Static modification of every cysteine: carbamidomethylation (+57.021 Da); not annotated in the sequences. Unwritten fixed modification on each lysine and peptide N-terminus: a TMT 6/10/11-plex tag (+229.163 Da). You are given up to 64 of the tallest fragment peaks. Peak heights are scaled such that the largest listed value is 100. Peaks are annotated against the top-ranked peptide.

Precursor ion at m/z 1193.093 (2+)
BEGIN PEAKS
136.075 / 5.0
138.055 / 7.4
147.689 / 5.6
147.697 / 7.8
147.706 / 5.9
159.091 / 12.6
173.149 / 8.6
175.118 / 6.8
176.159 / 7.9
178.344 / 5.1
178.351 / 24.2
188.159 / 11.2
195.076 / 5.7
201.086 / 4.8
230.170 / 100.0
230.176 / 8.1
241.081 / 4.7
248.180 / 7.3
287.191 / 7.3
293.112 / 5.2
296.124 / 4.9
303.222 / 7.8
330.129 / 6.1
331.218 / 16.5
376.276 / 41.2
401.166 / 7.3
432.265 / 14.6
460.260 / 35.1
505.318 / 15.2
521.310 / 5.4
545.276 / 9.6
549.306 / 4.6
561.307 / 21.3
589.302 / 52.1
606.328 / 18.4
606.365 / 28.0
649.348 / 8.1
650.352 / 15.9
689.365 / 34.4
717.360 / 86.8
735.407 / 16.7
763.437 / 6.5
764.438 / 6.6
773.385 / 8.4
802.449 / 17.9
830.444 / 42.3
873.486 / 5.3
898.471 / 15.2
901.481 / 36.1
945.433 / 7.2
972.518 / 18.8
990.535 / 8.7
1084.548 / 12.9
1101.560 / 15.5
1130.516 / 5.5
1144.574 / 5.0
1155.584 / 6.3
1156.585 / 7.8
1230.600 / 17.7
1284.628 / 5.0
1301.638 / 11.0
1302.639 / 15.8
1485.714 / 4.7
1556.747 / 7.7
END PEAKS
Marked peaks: [(136.075, "immonium Y"), (159.091, "immonium W"), (201.086, "internal AE"), (230.170, "cleaved tag"), (293.112, "internal YE"), (303.222, "a_1+"), (330.129, "internal AEE"), (331.218, "b_1+"), (376.276, "y_1+"), (401.166, "internal AAEE"), (432.265, "a_2+"), (460.260, "b_2+"), (505.318, "y_2+"), (561.307, "a_3+"), (589.302, "b_3+"), (606.365, "y_3+"), (689.365, "a_4+"), (717.360, "b_4+"), (735.407, "y_4+"), (802.449, "a_5+"), (830.444, "b_5+"), (873.486, "a_6+"), (898.471, "y_5+"), (901.481, "b_6+"), (972.518, "b_7+"), (1084.548, "y_6+"), (1101.560, "b_8+"), (1155.584, "y_7+"), (1156.585, "y_7+ M+1"), (1230.600, "b_9+"), (1284.628, "y_8+"), (1301.638, "b_10+"), (1302.639, "b_10+ M+1")]
What it could be:
#1 TEEQIAAEEAWYETEK - very high
Elemental formula: C100[13C]8H163N21[15N]2O37
Calculated mass: 2384.1789 Da
Matched intensity: 75%
Cleavages seen: 15 of 15
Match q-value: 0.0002
Source protein: Unconventional myosin-XVIIIa (Myo18a, Q9JMH9)
Taxon: Mus musculus
Observed mass: 2384.171 Da
Stretches of unproven order: none

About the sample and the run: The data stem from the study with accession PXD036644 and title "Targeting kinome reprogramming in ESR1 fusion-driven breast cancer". The study covers Homo sapiens and Mus musculus. Recorded for this sample: material: patient-derived xenograft tumor; clinical group: ER-positive breast cancer; fraction: 05. Enzyme used for proteolysis: trypsin. Instrument used: LTQ Orbitrap. Fragmentation used: HCD.